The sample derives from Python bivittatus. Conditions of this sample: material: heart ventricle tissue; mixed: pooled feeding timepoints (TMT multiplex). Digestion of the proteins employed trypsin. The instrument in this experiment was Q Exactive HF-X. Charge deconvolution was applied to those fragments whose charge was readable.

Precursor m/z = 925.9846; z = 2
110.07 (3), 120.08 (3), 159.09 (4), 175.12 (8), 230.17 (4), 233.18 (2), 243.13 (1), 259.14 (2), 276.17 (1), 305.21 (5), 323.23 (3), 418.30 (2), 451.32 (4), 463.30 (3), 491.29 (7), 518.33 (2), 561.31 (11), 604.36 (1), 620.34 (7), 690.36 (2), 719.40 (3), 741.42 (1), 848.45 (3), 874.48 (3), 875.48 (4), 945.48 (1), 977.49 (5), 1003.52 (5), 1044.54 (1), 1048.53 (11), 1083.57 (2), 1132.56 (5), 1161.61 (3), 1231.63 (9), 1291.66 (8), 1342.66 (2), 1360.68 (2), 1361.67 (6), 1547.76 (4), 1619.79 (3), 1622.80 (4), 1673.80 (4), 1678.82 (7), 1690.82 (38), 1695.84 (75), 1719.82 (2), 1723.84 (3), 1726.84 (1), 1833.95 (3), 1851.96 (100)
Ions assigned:
* 175.12 = y1+
* 276.17 = y2+
* 561.31 = y4+
* 690.36 = y5+
* 874.48 = y7+
* 1003.52 = y8+
* 1132.56 = y9+
* 1231.63 = y10+
* 1360.68 = y11+
* 491.29 = b1+
* 620.34 = b2+
* 719.40 = b3+
* 848.45 = b4+
* 977.49 = b5+
* 1048.53 = b6+
* 1161.61 = b7+
* 259.14 = y2-NH3+
* 1342.66 = y11-H2O+
* 463.30 = a1+
* 159.09 = immonium W
* 305.21 = intact tag
Suggested sequence: (tmtpro)-WEVEEAIEWVTR 0.99
Mods: a TMTpro tag on the N-terminus
Molecular formula: C79[13C]7H128N18[15N]2O25
Monoisotopic mass: 1849.9535 Da
Precursor error: +0.6 ppm
Explained intensity: 26%
Cleavages seen: 10 of 11
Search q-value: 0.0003
Species: Python bivittatus
Neutral mass: 1849.955 Da